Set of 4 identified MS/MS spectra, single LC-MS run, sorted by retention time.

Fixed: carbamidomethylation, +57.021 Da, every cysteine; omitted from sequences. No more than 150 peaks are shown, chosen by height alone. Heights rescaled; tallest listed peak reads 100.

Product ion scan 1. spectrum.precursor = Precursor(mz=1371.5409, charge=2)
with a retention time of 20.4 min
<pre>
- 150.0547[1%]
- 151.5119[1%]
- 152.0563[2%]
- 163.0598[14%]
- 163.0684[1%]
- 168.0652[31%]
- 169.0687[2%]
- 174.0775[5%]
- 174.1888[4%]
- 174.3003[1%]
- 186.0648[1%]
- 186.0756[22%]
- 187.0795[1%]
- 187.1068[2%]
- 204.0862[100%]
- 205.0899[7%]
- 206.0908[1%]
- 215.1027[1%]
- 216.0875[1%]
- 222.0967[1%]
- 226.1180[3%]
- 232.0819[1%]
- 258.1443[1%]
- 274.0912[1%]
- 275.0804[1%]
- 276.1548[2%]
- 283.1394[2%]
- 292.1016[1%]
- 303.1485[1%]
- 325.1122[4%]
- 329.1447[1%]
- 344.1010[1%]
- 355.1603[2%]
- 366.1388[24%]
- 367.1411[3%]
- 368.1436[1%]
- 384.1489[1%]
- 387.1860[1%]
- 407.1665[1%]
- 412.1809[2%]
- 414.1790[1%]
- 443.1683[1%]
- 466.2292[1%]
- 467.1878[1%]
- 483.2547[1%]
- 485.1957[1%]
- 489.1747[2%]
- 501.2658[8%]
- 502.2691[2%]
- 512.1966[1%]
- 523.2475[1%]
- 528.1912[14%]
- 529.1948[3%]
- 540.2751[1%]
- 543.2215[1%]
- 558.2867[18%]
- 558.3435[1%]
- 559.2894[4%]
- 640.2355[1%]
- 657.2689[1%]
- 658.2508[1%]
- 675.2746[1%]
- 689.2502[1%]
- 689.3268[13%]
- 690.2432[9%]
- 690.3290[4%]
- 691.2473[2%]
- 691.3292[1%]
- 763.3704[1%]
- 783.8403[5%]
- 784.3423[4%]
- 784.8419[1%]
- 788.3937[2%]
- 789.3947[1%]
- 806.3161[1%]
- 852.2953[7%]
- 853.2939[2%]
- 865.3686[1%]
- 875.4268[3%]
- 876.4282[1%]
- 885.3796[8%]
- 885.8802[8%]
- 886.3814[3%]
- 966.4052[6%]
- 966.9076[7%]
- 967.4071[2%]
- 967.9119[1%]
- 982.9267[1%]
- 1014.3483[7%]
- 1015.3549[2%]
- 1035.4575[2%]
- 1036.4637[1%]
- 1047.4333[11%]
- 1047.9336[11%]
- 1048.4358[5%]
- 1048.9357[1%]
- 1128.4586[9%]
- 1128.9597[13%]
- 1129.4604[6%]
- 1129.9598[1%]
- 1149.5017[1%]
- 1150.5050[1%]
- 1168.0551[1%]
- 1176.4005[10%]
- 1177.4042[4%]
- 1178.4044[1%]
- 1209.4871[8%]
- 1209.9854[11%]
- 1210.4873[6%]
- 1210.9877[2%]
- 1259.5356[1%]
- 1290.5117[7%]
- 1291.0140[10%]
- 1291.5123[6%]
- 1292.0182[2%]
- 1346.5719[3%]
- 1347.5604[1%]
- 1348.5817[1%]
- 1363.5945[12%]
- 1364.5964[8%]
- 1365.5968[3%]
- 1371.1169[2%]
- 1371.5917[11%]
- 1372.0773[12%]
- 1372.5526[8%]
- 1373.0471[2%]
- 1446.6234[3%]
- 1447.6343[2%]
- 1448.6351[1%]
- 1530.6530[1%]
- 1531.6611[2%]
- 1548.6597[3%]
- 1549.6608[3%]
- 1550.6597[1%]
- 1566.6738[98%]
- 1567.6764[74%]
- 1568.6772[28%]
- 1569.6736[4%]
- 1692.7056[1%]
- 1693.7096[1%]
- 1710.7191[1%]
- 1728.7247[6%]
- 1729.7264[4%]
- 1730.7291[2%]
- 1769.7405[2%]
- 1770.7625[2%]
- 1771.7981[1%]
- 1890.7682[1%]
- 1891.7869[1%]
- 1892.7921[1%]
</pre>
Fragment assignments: 276.1548 [y2]; 501.2658 [y4]; 558.2867 [y5]; 689.3268 [y6]; 788.3937 [y7]; 875.4268 [y8]; 1035.4575 [y9]; 1149.5017 [y10]; 489.1747 [b4]; 258.1443 [y2-H2O]; 387.1860 [y3-NH3]; 483.2547 [y4-H2O]; 540.2751 [y5-H2O]; 657.2689 [b6-H2O]; 658.2508 [b6-NH3]; 187.1068 [a2]; 168.0652 [ox HexNAc-2H2O]; 186.0756 [ox HexNAc-H2O]; 204.0862 [ox HexNAc]; 366.1388 [ox HexHexNAc]; 528.1912 [ox Hex2HexNAc]; 783.8403 [Y1^2]; 885.3796 [Y2^2]; 966.4052 [Y3^2]; 1047.4333 [Y4^2]; 1128.4586 [Y5^2]; 1363.5945 [Y0]; 1566.6738 [Y1]; 1769.7405 [Y2]; 226.1180 [PQ internal]; 275.0804 [NC internal]; 283.1394 [GPQ internal]; 355.1603 [PQE internal]; 412.1809 [GPQE internal]; 414.1790 [MGPQ internal]; 169.0687 [ox HexNAc-2H2O+i]; 187.0795 [ox HexNAc-H2O+i]; 205.0899 [ox HexNAc+i]; 206.0908 [ox HexNAc+2i]; 367.1411 [ox HexHexNAc+i]; 368.1436 [ox HexHexNAc+2i]; 502.2691 [y4+i]; 529.1948 [ox Hex2HexNAc+i]; 559.2894 [y5+i]; 690.3290 [y6+i]; 691.3292 [y6+2i]; 784.3423 [Y1^2+i]; 784.8419 [Y1^2+2i]; 789.3947 [y7+i]; 876.4282 [y8+i]; 885.8802 [Y2^2+i]; 886.3814 [Y2^2+2i]; 966.9076 [Y3^2+i]; 967.4071 [Y3^2+2i]; 967.9119 [Y3^2+3i]; 1036.4637 [y9+i]; 1047.9336 [Y4^2+i]; 1048.4358 [Y4^2+2i]; 1048.9357 [Y4^2+3i]; 1128.9597 [Y5^2+i]; 1129.4604 [Y5^2+2i]; 1129.9598 [Y5^2+3i]; 1150.5050 [y10+i]; 1364.5964 [Y0+i]; 1365.5968 [Y0+2i]; 1567.6764 [Y1+i]; 1568.6772 [Y1+2i]; 1569.6736 [Y1+3i]
Sequences that fit: {"DVN(+1378.48)CSVMGPQEK": "90%"}
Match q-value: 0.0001; Measured neutral mass: 2741.067 Da

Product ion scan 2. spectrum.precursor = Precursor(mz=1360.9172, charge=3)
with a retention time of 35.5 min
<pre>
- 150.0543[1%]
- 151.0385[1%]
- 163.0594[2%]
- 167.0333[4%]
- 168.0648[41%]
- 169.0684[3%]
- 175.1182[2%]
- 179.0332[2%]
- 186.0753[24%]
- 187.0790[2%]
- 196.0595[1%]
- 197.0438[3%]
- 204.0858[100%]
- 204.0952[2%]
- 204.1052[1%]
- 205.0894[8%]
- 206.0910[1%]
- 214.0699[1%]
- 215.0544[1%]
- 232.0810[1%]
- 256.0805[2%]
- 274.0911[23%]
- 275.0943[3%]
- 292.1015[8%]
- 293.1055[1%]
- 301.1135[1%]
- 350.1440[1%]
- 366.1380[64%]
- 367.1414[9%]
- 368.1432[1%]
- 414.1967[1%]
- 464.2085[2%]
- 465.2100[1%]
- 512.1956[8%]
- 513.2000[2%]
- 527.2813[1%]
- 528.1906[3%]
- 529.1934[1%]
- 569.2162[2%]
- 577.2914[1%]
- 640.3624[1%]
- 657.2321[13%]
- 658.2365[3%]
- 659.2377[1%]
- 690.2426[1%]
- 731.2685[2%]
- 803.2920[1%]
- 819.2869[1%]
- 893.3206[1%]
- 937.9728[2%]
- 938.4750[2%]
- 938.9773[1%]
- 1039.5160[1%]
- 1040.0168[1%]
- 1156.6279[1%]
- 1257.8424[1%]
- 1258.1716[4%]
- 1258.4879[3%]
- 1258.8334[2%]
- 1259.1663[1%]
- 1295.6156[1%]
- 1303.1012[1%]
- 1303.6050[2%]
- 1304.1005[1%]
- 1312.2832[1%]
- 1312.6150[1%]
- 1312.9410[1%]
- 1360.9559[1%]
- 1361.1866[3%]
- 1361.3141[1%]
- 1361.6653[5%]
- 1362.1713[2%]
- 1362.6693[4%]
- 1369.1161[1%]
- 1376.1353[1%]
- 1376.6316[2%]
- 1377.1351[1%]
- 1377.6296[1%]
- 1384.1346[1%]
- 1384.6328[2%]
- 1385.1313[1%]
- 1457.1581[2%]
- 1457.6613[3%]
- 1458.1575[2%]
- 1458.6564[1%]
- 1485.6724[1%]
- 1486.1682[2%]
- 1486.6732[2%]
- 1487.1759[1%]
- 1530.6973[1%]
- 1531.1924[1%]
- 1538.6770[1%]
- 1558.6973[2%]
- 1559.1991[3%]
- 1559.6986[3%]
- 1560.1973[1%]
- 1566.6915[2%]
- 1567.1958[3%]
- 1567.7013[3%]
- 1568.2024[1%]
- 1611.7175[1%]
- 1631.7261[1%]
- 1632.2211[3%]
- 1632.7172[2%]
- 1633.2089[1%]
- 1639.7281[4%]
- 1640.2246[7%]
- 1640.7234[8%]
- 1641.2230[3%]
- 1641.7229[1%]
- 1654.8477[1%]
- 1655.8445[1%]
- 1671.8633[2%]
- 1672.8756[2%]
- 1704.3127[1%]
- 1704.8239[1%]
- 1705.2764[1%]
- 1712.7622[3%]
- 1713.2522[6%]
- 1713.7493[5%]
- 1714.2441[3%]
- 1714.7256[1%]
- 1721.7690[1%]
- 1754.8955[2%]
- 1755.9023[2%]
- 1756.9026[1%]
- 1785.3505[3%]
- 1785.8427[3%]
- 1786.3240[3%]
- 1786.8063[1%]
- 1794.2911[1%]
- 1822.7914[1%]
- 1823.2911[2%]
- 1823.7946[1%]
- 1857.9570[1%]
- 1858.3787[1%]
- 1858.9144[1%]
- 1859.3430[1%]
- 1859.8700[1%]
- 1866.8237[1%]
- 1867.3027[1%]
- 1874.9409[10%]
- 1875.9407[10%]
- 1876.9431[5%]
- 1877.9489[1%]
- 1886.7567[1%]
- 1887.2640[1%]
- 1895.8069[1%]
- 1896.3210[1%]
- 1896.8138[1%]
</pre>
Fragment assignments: 175.1182 [y1]; 464.2085 [y4]; 301.1135 [b3]; 414.1967 [b4]; 168.0648 [ox HexNAc-2H2O]; 186.0753 [ox HexNAc-H2O]; 204.0858 [ox HexNAc]; 274.0911 [ox NeuAc-H2O]; 292.1015 [ox NeuAc]; 366.1380 [ox HexHexNAc]; 512.1956 [ox HexHexNAcFuc]; 528.1906 [ox Hex2HexNAc]; 657.2321 [ox HexHexNAcNeuAc]; 937.9728 [Y1^2]; 1039.5160 [Y2^2]; 1671.8633 [Y0]; 1874.9409 [Y1]; 169.0684 [ox HexNAc-2H2O+i]; 187.0790 [ox HexNAc-H2O+i]; 205.0894 [ox HexNAc+i]; 206.0910 [ox HexNAc+2i]; 275.0943 [ox NeuAc-H2O+i]; 293.1055 [ox NeuAc+i]; 367.1414 [ox HexHexNAc+i]; 368.1432 [ox HexHexNAc+2i]; 465.2100 [y4+i]; 513.2000 [ox HexHexNAcFuc+i]; 529.1934 [ox Hex2HexNAc+i]; 658.2365 [ox HexHexNAcNeuAc+i]; 659.2377 [ox HexHexNAcNeuAc+2i]; 938.4750 [Y1^2+i]; 938.9773 [Y1^2+2i]; 1040.0168 [Y2^2+i]; 1672.8756 [Y0+i]; 1875.9407 [Y1+i]; 1876.9431 [Y1+2i]; 1877.9489 [Y1+3i]
Sequences that fit: {"GDQLILNLNNISSDR with an N-glycan of about 2409 Da, composition not settled": "90%"}
Measured neutral mass: 4079.730 Da

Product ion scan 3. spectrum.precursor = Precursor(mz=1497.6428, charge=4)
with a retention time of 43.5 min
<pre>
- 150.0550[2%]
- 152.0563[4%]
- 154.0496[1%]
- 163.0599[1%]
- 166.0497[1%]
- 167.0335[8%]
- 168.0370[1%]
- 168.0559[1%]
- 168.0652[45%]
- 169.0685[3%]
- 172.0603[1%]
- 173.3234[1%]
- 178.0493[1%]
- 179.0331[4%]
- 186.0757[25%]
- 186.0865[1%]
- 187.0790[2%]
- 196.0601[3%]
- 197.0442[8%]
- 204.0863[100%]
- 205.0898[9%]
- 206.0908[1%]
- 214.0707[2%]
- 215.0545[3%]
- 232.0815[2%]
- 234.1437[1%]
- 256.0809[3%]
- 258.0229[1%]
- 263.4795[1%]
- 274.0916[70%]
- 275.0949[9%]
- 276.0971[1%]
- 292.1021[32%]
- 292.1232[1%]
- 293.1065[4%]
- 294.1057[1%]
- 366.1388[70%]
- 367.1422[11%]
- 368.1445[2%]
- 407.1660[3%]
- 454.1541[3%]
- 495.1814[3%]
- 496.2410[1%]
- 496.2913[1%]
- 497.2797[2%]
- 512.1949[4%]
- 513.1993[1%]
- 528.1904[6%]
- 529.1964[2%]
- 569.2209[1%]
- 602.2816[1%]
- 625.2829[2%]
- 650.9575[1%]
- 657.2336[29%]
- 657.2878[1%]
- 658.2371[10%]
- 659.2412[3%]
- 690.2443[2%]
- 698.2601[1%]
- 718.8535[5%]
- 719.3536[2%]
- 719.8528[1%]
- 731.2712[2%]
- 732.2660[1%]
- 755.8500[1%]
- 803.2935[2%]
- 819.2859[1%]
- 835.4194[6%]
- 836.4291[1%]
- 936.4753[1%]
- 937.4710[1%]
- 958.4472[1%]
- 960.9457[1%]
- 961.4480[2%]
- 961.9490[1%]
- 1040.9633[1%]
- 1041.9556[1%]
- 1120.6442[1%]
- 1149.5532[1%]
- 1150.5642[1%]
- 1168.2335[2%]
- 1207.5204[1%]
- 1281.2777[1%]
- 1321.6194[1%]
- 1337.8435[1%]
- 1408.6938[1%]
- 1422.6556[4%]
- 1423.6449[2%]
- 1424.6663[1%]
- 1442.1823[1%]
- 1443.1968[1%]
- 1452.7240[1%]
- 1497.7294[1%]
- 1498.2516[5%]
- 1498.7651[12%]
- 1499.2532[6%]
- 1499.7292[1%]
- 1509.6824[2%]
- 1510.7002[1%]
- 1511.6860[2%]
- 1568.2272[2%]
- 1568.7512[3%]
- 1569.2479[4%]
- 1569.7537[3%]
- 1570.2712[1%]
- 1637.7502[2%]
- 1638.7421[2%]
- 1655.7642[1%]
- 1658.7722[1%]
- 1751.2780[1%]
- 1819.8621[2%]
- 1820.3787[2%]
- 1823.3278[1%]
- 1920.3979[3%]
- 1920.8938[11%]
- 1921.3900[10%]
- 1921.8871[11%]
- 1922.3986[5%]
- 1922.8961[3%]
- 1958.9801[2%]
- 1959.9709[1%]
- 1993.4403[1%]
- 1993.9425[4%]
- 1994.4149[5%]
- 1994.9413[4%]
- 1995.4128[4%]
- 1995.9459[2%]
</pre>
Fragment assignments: 234.1437 [y2]; 625.2829 [y5]; 835.4194 [y7]; 936.4753 [y8]; 1422.6556 [y12]; 1509.6824 [y13]; 1637.7502 [y15]; 1920.8938 [y17]; 960.9457 [y17^2]; 1040.9633 [y18^2]; 1568.2272 [y29^2]; 168.0652 [ox HexNAc-2H2O]; 186.0757 [ox HexNAc-H2O]; 204.0863 [ox HexNAc]; 274.0916 [ox NeuAc-H2O]; 292.1021 [ox NeuAc]; 366.1388 [ox HexHexNAc]; 512.1949 [ox HexHexNAcFuc]; 528.1904 [ox Hex2HexNAc]; 657.2336 [ox HexHexNAcNeuAc]; 1920.3979 [Y1^2]; 1993.4403 [Y1+Fuc^2]; 186.0865 [QG internal]; 602.2816 [PIEFD internal]; 169.0685 [ox HexNAc-2H2O+i]; 187.0790 [ox HexNAc-H2O+i]; 205.0898 [ox HexNAc+i]; 206.0908 [ox HexNAc+2i]; 275.0949 [ox NeuAc-H2O+i]; 276.0971 [ox NeuAc-H2O+2i]; 293.1065 [ox NeuAc+i]; 367.1422 [ox HexHexNAc+i]; 368.1445 [ox HexHexNAc+2i]; 513.1993 [ox HexHexNAcFuc+i]; 529.1964 [ox Hex2HexNAc+i]; 658.2371 [ox HexHexNAcNeuAc+i]; 659.2412 [ox HexHexNAcNeuAc+2i]; 836.4291 [y7+i]; 961.4480 [y17^2+i]; 961.9490 [y17^2+2i]; 1638.7421 [y15+i]; 1921.8871 [y17+i]; 1922.8961 [y17+2i]; 1993.9425 [Y1+Fuc^2+i]
Sequences that fit: {"AN(+2350.83)TSQPGVLQGGAVYLCPWGASPTQCTPIEFDSK": "90%"}
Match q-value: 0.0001; Measured neutral mass: 5986.542 Da

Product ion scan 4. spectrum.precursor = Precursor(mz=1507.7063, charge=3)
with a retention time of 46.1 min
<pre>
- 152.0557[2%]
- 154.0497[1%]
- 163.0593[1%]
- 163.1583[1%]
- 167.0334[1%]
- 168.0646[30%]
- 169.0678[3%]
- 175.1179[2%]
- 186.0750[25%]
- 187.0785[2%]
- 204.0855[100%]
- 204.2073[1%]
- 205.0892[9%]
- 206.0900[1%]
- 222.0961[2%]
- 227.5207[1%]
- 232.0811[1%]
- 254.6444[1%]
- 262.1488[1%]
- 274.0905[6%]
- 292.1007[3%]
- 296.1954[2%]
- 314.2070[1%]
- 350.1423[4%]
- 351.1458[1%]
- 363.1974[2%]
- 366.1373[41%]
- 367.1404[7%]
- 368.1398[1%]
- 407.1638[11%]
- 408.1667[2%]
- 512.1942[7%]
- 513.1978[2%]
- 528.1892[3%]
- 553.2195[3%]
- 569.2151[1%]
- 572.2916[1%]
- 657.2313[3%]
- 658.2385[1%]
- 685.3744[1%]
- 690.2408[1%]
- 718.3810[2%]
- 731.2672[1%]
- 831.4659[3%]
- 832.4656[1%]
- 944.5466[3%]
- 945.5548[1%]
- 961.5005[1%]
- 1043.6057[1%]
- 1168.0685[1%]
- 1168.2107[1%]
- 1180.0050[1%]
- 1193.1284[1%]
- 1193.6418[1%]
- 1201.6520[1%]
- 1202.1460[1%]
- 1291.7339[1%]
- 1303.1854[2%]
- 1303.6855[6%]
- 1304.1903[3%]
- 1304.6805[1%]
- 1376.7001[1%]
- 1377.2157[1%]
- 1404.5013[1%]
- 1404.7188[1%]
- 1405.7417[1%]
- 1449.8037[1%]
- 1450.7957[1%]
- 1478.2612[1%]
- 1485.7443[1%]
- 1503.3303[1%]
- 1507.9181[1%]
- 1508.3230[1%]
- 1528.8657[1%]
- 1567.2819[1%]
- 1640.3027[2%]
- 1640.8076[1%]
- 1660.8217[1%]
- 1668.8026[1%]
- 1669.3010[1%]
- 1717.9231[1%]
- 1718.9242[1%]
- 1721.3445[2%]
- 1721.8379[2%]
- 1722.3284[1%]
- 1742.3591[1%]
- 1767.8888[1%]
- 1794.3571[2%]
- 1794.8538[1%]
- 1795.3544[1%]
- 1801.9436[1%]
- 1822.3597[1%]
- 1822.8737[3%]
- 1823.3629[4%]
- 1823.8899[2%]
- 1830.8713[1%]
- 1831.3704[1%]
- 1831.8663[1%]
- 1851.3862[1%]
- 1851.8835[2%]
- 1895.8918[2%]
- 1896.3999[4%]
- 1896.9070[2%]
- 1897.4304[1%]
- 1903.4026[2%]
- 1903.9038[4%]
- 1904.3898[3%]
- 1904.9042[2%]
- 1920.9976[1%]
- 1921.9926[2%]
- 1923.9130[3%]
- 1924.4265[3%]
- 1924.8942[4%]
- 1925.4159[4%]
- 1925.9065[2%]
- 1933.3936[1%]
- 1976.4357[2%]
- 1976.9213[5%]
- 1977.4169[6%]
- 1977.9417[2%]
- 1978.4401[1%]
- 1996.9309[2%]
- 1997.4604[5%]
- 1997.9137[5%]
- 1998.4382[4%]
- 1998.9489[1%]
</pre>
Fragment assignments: 175.1179 [y1]; 262.1488 [y2]; 363.1974 [y3]; 718.3810 [y6]; 831.4659 [y7]; 944.5466 [y8]; 1291.7339 [y11]; 1717.9231 [y16]; 296.1954 [b3-H2O]; 168.0646 [ox HexNAc-2H2O]; 186.0750 [ox HexNAc-H2O]; 204.0855 [ox HexNAc]; 366.1373 [ox HexHexNAc]; 512.1942 [ox HexHexNAcFuc]; 528.1892 [ox Hex2HexNAc]; 1201.6520 [Y0^2]; 1303.1854 [Y1^2]; 1404.7188 [Y2^2]; 314.2070 [SLL internal]; 169.0678 [ox HexNAc-2H2O+i]; 187.0785 [ox HexNAc-H2O+i]; 205.0892 [ox HexNAc+i]; 206.0900 [ox HexNAc+2i]; 367.1404 [ox HexHexNAc+i]; 513.1978 [ox HexHexNAcFuc+i]; 832.4656 [y7+i]; 945.5548 [y8+i]; 1202.1460 [Y0^2+i]; 1303.6855 [Y1^2+i]; 1304.1903 [Y1^2+2i]; 1718.9242 [y16+i]
Sequences that fit: {"LSLLEEPGNGTFTVILNQLTSR with an N-glycan of about 2118 Da, composition not settled, taking the precursor as the M+1 isotope peak": "90%"}
Measured neutral mass: 4520.097 Da

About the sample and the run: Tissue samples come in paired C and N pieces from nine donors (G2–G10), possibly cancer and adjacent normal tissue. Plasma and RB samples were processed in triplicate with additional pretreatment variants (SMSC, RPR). Proteolysis was carried out with trypsin. Fragmentation type: HCD.